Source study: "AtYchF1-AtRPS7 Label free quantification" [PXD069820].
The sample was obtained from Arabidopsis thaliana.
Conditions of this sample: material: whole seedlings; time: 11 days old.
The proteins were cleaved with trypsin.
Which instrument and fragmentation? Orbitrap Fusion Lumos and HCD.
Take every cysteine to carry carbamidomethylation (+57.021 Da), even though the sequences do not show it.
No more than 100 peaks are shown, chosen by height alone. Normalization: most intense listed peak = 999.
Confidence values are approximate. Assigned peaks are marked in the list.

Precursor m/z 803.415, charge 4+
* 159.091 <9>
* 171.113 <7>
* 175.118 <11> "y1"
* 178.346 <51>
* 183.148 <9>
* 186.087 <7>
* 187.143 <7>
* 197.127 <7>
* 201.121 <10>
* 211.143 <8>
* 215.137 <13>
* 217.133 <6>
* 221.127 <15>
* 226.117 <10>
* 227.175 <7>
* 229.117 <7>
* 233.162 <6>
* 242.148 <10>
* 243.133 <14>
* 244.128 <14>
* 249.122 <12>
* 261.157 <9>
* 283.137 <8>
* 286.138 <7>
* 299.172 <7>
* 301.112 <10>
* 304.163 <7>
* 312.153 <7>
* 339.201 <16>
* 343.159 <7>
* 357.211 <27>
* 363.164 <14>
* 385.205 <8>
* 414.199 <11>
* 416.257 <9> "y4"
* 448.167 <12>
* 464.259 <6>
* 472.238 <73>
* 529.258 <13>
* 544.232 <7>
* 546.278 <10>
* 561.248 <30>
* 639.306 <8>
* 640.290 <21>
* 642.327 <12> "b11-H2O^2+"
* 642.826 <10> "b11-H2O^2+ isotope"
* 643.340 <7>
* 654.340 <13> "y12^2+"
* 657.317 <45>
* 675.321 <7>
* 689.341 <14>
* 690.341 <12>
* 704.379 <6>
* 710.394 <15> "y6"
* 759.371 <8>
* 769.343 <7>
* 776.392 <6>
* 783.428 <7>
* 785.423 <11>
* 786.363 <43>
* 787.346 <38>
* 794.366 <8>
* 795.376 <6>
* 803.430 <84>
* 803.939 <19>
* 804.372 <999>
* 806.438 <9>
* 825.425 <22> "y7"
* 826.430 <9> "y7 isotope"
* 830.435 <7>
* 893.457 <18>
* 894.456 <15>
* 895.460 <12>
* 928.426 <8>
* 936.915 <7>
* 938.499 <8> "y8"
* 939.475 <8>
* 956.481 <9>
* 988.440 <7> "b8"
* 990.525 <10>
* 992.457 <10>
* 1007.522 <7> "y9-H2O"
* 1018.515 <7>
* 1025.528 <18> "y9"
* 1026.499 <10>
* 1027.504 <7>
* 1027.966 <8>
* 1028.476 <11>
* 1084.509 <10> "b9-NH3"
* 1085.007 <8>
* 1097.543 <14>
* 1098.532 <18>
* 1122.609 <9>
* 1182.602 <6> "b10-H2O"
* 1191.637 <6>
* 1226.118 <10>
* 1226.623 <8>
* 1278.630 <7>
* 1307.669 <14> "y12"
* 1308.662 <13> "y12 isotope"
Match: (+43.01)-TDKIKDEDIVTLVDQFPGQSIDFFGALR
How sure: 0.20
Not ruled out: TDKIK(+43.01)DEDIVTLVDQFPGQSIDFFGALR [0.10]; TDK(+43.01)IKDEDIVTLVDQFPGQSIDFFGALR [0.05]; none of these [0.65]
Precursor neutral mass: 3209.631 Da